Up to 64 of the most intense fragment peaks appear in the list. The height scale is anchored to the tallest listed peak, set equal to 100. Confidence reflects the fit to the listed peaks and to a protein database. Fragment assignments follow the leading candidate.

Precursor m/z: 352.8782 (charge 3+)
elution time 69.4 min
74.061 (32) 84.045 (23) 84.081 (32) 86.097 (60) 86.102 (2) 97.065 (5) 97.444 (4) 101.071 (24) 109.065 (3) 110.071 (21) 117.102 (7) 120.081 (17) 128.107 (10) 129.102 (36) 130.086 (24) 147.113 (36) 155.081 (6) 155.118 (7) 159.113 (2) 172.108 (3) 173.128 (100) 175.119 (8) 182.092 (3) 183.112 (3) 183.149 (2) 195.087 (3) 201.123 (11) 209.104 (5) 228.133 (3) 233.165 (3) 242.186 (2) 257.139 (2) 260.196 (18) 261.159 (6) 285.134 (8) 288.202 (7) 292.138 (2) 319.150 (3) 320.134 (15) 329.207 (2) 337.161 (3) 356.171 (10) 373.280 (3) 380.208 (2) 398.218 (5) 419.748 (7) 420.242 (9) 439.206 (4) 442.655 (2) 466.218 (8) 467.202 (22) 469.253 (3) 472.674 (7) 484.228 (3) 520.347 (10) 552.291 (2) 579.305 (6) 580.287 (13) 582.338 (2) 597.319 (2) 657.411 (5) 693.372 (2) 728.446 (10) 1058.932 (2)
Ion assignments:
mz,ion
147.11,y1 +K
74.06,y1++
260.20,y2 +L
373.28,y3 +I
520.35,y4 +F
657.41,y5 +H
329.21,y5++
728.45,y6 +A
201.12,b2 +TV
129.10,y1-H2O
130.09,y1-NH3
242.19,y2-H2O
420.24,y7-NH3++
183.11,b2-H2O
173.13,a2
209.10,int(AH)
228.13,int(VQ)
233.17,int(FI-CO)
257.14,int(HF-CO)
261.16,int(FI)
285.13,int(HF)
337.16,int(QAH)
356.17,int(AHF)
398.22,int(HFI)
469.25,int(AHFI)
484.23,int(QAHF)
84.05,immonium Q-NH3
84.08,immonium K-NH3
86.10,immonium L/I
101.07,immonium Q
110.07,immonium H
120.08,immonium F
Call: TVQAHFILK
Confidence: almost certain
Modifications: none
Elemental formula: C50H81N13O12
Monoisotopic mass: 1055.6128 Da
Mass error: +0.0 ppm
Bonds covered: 7 of 8
Neutral mass: 1055.613 Da
Specificity: one end was not made by the enzyme

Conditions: The protease here was trypsin. Instrument | Q Exactive Plus.